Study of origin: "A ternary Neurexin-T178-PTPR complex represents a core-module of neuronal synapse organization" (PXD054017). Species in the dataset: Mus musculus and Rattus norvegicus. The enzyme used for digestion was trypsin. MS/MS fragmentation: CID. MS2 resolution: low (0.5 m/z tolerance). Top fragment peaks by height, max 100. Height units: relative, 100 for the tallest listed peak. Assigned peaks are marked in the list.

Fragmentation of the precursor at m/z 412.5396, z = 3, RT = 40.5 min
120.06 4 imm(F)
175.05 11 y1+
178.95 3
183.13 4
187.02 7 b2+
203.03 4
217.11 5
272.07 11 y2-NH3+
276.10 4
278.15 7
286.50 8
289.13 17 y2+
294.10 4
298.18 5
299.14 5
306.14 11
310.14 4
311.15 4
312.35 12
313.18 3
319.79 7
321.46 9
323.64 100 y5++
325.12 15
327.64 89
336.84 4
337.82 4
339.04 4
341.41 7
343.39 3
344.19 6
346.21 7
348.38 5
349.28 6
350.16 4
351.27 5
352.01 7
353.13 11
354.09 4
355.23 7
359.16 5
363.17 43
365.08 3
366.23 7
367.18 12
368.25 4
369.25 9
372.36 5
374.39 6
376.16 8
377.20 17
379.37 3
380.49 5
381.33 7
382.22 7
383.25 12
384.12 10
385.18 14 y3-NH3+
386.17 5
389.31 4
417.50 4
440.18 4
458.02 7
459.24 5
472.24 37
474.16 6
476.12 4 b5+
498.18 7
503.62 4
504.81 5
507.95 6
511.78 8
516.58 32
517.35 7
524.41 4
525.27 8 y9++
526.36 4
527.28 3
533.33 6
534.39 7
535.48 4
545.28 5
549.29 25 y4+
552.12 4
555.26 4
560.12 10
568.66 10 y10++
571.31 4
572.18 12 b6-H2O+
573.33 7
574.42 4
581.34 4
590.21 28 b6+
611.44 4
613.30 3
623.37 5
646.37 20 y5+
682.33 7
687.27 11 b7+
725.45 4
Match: VSDSSNPFLNR (0.99)
Cleavages seen: 7 of 10 | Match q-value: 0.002 | Precursor neutral mass: 1234.597 Da | Stretches of unproven order: D3-S5, F8-L9